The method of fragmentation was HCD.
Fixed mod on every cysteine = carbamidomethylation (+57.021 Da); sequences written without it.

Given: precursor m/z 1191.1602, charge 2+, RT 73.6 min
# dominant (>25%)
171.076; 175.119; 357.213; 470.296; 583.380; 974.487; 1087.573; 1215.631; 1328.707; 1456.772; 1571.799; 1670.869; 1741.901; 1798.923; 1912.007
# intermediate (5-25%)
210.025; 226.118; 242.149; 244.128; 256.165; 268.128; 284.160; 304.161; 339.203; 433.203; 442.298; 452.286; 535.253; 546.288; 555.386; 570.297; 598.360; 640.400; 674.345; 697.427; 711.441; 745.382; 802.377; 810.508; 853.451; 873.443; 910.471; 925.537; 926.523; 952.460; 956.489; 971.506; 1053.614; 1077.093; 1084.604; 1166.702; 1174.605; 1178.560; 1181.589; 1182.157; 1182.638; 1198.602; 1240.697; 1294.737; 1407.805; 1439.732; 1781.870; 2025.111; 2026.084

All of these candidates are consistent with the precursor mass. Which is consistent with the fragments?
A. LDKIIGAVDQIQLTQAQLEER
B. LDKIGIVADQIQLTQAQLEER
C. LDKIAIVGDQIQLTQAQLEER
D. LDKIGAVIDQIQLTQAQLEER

Answer: A

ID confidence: fairly confident, 90%
What each peak is:
1798.92,y16
470.30,b4
1571.80,y13
1912.01,y17
1215.63,y10
1670.87,y14
974.49,y8
1456.77,y12
583.38,b5
357.21,b3
1087.57,y9
175.12,y1
1328.71,y11
1741.90,y15
452.29,b4-H2O
810.51,b8
873.44,y7
711.44,b7
1182.64,precursor-NH3(2+)
745.38,y6
1182.16,precursor-H2O(2+)
925.54,b9
1077.09,y19(2+)
304.16,y2
546.29,y4
674.35,y5
339.20,b3-H2O
433.20,y3
244.13,int DK
2025.11,y18
1294.74,b12
640.40,b6
442.30,a4
1198.60,y10-NH3
555.39,a5
242.15,int QI
1407.81,b13